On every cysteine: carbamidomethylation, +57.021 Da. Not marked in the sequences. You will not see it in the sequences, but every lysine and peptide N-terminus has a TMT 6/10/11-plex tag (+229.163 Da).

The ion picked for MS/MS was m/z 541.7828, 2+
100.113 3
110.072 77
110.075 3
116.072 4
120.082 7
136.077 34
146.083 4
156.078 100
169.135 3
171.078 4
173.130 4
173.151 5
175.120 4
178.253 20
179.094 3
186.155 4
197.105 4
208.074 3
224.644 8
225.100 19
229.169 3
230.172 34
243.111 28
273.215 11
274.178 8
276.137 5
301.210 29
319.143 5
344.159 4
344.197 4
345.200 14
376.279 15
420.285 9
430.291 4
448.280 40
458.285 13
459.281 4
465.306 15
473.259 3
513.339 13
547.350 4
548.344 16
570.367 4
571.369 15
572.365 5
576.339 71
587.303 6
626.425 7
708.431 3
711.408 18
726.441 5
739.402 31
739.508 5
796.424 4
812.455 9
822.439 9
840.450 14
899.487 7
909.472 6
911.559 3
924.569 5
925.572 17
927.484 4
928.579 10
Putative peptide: AFQYTSH
Confidence: 0.98
Modifications: only the fixed ones; Molecular formula: C47[13C]4H72N11[15N]O14; Precursor error: +10.6 ppm; Matched intensity: 68%; Taxon: Desulfitobacterium hafniense; Peptide ends: one end was not made by the enzyme; Stretches of unproven order: none
Peak labels:
immonium H	110.072
immonium F	120.082
immonium Y	136.077
y1	156.078
y2-18	225.100
tag ion	230.172
y2	243.111
a1	273.215
FQ internal	276.137
b1	301.210
y3	344.159
a2	420.285
b2	448.280
a3	548.344
b3	576.339
a4	711.408
b4	739.402
a5	812.455
b5-18	822.439
b5	840.450
a6	899.487
b6-18	909.472
b6	927.484

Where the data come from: Material from Desulfitobacterium hafniense DCB-2 was analysed. Conditions of this sample: strain: DCB-2; material: cells; extract: OFF-Gel peptide fraction; fraction: 10. Digest: trypsin. Instrument: Orbitrap Fusion Lumos (fragmentation by HCD).